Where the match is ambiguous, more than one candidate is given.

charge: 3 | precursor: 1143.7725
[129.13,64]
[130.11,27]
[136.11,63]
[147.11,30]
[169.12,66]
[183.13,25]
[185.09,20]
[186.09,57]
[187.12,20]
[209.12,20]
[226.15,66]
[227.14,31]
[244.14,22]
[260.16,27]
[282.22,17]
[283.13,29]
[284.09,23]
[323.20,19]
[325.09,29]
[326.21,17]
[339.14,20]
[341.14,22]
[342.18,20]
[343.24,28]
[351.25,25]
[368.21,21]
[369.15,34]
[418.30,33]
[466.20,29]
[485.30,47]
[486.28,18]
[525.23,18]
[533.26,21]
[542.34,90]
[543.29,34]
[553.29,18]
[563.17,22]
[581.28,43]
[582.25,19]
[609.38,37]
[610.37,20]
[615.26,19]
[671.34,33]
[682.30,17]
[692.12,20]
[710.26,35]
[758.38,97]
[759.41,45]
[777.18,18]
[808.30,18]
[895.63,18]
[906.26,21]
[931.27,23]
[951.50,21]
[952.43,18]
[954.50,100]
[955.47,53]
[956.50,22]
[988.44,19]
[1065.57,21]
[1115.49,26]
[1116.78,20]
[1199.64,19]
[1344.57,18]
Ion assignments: -
Leading candidate: no reliable match

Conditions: Taxon: Mus musculus. Measured on Orbitrap Fusion Lumos. Expect fragment mass errors of up to 0.5 m/z.